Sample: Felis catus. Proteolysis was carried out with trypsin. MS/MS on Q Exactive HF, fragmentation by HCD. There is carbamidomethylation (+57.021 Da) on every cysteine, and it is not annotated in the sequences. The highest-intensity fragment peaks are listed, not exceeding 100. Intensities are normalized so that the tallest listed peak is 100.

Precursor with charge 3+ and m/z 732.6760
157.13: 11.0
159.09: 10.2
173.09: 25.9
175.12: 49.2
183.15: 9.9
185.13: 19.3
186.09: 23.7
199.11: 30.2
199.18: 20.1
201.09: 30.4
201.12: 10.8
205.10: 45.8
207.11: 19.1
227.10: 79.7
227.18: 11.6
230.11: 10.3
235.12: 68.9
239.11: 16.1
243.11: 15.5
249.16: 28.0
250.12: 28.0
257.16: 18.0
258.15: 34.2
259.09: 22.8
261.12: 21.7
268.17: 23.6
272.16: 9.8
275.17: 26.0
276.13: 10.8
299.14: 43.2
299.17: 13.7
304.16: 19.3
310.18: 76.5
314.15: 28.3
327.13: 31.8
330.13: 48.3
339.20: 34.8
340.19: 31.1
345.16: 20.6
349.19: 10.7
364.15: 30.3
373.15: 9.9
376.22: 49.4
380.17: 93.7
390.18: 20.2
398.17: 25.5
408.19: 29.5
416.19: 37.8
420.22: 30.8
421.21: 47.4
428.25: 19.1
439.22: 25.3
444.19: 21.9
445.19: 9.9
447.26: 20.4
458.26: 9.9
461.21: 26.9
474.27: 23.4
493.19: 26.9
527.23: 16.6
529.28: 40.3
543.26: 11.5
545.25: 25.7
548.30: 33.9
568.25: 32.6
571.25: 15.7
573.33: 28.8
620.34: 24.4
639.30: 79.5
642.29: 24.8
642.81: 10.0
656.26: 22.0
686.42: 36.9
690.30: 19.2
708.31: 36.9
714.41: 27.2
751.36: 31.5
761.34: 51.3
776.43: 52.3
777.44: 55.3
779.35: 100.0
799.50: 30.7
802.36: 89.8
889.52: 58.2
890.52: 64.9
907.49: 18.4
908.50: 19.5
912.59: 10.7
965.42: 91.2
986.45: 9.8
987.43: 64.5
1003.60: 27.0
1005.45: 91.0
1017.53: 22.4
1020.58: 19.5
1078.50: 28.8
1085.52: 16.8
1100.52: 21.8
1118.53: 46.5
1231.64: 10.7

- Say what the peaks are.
  y2 +YK (310.18) | y3 +E (439.22) | y4 +E (568.25) | y5 +A (639.30) | y6 +Y (802.36) | y7 +Y (965.42) | y8 +L (1078.50) | b2 +HP (235.12) | b4 +YF (545.25) | b5 +Y (708.31) | b6 +A (779.35) | b6^2+ (390.18) | b8 +PE (1005.45) | b9 +L (1118.53) | b10 +L (1231.64) | y3-H2O (421.21) | b3-H2O (380.17) | b4-H2O (527.23) | b5-H2O (690.30) | b6-H2O (761.34) | b8-H2O (987.43) | b9-H2O (1100.52) | internal-AEE (330.13) | internal-PEL (340.19) | internal-YAE (364.15) | internal-PYF (408.19) | internal-YAEE (493.19) | internal-PYFY (571.25) | internal-PYFYA (642.29)

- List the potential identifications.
  HPYFYAPELLYYAEEYK
P(correct): 99%

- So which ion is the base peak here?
  The peak at m/z 779.35 belongs to b6, i.e. the first 6 residues (HPYFYA), charge 1+.

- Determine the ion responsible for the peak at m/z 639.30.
  Ion: y5. m/z: 639.30. Corresponds to the last 5 residues (AEEYK), charge 1+.

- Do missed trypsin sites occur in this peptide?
  It has none.